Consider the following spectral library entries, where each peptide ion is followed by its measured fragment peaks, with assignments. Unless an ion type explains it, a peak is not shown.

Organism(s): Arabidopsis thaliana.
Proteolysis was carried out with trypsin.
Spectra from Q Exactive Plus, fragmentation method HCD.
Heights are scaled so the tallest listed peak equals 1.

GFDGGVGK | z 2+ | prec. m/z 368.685
120.08 = 1.00 = imm F / 129.10 = 0.24 = y1-H2O / 130.09 = 0.08 = y1-NH3 / 147.11 = 0.12 = y1 / 173.05 = 0.02 = internal-DG / 177.10 = 0.63 = a2 /
186.12 = 0.07 = y2-H2O / 187.11 = 0.03 = y2-NH3 / 204.13 = 0.27 = y2 / 205.10 = 0.06 = b2 / 214.12 = 0.02 = internal-GGV / 230.08 = 0.15 = internal-DGG /
263.10 = 0.01 = internal-FD / 303.20 = 0.04 = y3 / 329.14 = 0.01 = internal-DGGV / 360.22 = 0.03 = y4 / 417.24 = 0.12 = y5 / 514.26 = 0.03 = y6-H2O /
532.27 = 0.17 = y6
Posterior probability: 0.99

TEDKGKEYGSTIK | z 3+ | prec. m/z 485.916
101.11 = 0.04 = imm K / 102.06 = 0.13 = imm E / 129.10 = 1.00 = y1-H2O / 130.09 = 0.48 = y1-NH3 / 136.08 = 0.30 = imm Y / 147.11 = 0.49 = y1 /
203.10 = 0.46 = a2 / 213.09 = 0.06 = b2-H2O / 231.10 = 0.14 = b2 / 260.20 = 0.09 = y2 / 346.13 = 0.04 = b3 / 505.30 = 0.16 = y5 /
555.81 = 0.08 = y10(2+) / 613.32 = 0.08 = y11(2+) / 668.36 = 0.15 = y6 / 668.84 = 0.04 = y12-H2O(2+) / 797.40 = 0.08 = y7 / 982.52 = 0.11 = y9
Posterior probability: 0.99

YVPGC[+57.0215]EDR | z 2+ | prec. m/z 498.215
102.06 = 0.06 = imm E / 112.09 = 0.07 = imm R-NH3 / 127.09 = 0.14 = internal-PG-CO / 133.04 = 0.04 = imm C(cam) / 136.08 = 1.00 = imm Y / 155.08 = 0.11 = internal-PG /
158.09 = 0.06 = y1-NH3 / 169.13 = 0.05 = internal-VP-CO / 175.12 = 0.45 = y1 / 197.13 = 0.03 = internal-VP / 218.06 = 0.04 = internal-GC[+57.0215] / 235.14 = 0.55 = a2 /
263.14 = 0.03 = b2 / 290.15 = 0.14 = y2 / 315.11 = 0.06 = internal-PGC[+57.0215] / 367.15 = 0.29 = y6(2+) / 419.18 = 0.05 = y3 / 444.15 = 0.04 = internal-PGC[+57.0215]E /
559.18 = 0.05 = internal-PGC[+57.0215]ED / 579.22 = 0.14 = y4 / 636.24 = 0.54 = y5 / 716.26 = 0.04 = y6-NH3 / 733.29 = 0.56 = y6
Posterior probability: 0.99

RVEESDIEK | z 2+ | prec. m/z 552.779
101.11 = 0.02 = imm K / 102.06 = 0.16 = imm E / 112.09 = 0.02 = imm R-NH3 / 129.10 = 0.36 = y1-H2O / 130.09 = 0.29 = y1-NH3 / 147.11 = 0.32 = y1 /
203.06 = 0.02 = internal-SD / 215.14 = 0.02 = internal-IE-CO / 243.13 = 0.02 = internal-IE / 258.14 = 0.26 = y2-H2O / 276.16 = 0.11 = y2 / 292.15 = 0.02 = b5-H2O(2+) /
368.20 = 0.02 = b3-NH3 / 385.22 = 0.05 = b3 / 389.24 = 0.05 = y3 / 497.23 = 0.02 = b4-NH3 / 514.26 = 0.05 = b4 / 583.28 = 0.02 = b5-H2O /
601.29 = 0.04 = b5 / 698.31 = 0.03 = b6-H2O / 699.29 = 0.12 = b6-NH3 / 716.32 = 1.00 = b6 / 829.40 = 0.16 = b7 / 930.45 = 0.12 = a8 /
941.42 = 0.03 = b8-NH3 / 948.45 = 0.02 = y8 / 958.44 = 0.13 = b8
Posterior probability: 0.99

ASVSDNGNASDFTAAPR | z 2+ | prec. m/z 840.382
131.08 = 0.20 = a2 / 141.07 = 0.11 = b2-H2O / 159.08 = 0.22 = b2 / 159.11 = 0.21 = internal-SV-CO / 169.10 = 0.08 = internal-AP / 172.07 = 0.06 = internal-NG /
175.12 = 0.37 = y1 / 187.11 = 0.26 = internal-SV / 203.07 = 0.11 = internal-SD / 240.13 = 0.49 = b3-H2O / 255.14 = 0.31 = y2-NH3 / 258.15 = 0.08 = b3 /
272.17 = 0.92 = y2 / 274.14 = 0.09 = internal-SVS / 284.12 = 0.13 = internal-VSD-H2O / 302.14 = 0.07 = internal-VSD / 317.11 = 0.09 = internal-SDN / 326.18 = 0.07 = y3-NH3 /
327.17 = 0.10 = b4-H2O / 343.21 = 0.46 = y3 / 345.18 = 0.08 = b4 / 374.13 = 0.11 = internal-SDNG / 414.25 = 0.42 = y4 / 515.29 = 0.36 = y5 /
662.36 = 0.81 = y6 / 777.39 = 0.39 = y7 / 864.42 = 1.00 = y8 / 917.44 = 0.08 = y9-H2O / 935.46 = 0.71 = y9 / 1032.46 = 0.06 = y10-NH3 /
1049.50 = 0.30 = y10 / 1106.52 = 0.56 = y11 / 1220.56 = 0.37 = y12 / 1318.56 = 0.07 = y13-NH3 / 1335.59 = 0.19 = y13 / 1405.59 = 0.11 = y14-NH3 /
1422.62 = 0.31 = y14
Posterior probability: 0.99

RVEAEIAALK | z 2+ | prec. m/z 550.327
102.06 = 0.16 = imm E / 112.09 = 0.11 = imm R-NH3 / 129.10 = 1.00 = y1-H2O / 130.09 = 0.73 = y1-NH3 / 147.11 = 0.95 = y1 / 242.19 = 0.09 = y2-H2O /
260.20 = 0.37 = y2 / 331.23 = 0.11 = y3 / 349.69 = 0.10 = b6(2+) / 385.21 = 0.15 = b3 / 568.27 = 0.09 = b5-NH3 / 585.30 = 0.56 = b5 /
698.38 = 0.49 = b6 / 741.42 = 0.19 = a7 / 769.42 = 0.64 = b7 / 812.46 = 0.53 = a8 / 840.45 = 0.88 = b8 / 925.55 = 0.31 = a9 /
953.55 = 0.18 = b9
Posterior probability: 0.99